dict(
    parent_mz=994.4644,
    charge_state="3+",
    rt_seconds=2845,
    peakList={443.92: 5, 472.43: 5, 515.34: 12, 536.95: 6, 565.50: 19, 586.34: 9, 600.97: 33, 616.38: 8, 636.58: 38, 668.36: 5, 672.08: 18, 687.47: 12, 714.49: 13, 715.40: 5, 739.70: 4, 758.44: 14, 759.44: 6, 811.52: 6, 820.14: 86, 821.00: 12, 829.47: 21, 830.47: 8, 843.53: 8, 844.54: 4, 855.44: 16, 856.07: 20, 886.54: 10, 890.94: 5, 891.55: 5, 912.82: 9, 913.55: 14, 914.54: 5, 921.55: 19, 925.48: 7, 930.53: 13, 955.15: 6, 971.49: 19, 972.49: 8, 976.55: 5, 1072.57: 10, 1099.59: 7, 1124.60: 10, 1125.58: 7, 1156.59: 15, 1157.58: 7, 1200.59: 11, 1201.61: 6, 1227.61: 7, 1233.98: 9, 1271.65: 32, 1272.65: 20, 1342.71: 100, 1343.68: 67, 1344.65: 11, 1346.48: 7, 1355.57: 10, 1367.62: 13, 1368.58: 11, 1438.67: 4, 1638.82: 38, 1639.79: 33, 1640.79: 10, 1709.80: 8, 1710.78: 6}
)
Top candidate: [TMT6plex]-DEAAAAAGGEGAAAPGEQAGGAGAEGAAGGEPR picked at isotope +1
Confidence: fairly high, 90%
Formula: C117[13C]4H191N38[15N]O49 | Precursor neutral mass: 2980.371 Da (M+1 peak) | Order not fixed by the main ion series: D1-A4, G9-E10, P15-Q18, G21-A22, G23-A24, G26-A27, G29-R33
Labelled peaks: 515.34 = y5; 565.50 = b11++; 586.34 = y6; 600.97 = b12++; 616.38 = b4; 636.58 = b13++; 672.08 = b14++; 687.47 = b5; 714.49 = y8; 715.40 = y8 iso1; 758.44 = b6; 759.44 = b6 iso1; 820.14 = y19++; 829.47 = b7; 830.47 = b7 iso1; 843.53 = y9; 844.54 = y9 iso1; 855.44 = y20++; 886.54 = b8; 890.94 = y21++; 912.82 = b19++; 925.48 = b9-H2O; 955.15 = y23++; 971.49 = y11; 972.49 = y11 iso1; 1072.57 = b10; 1099.59 = y13; 1156.59 = y14; 1157.58 = y14 iso1; 1200.59 = b12; 1201.61 = b12 iso1; 1227.61 = y15; 1233.98 = b28++; 1271.65 = b13; 1272.65 = b13 iso1; 1342.71 = b14; 1343.68 = b14 iso1; 1355.57 = y16 or b31++; 1638.82 = y19; 1639.79 = y19 iso1; 1709.80 = y20; 1710.78 = y20 iso1

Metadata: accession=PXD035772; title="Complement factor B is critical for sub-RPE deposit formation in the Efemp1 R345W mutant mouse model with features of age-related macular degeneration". In terms of species, the sample is from Mus musculus. Proteolysis: trypsin. Instrument used: Orbitrap Fusion Lumos. Fragmentation used: CID. The fragment scans are low resolution (about ±0.5 m/z).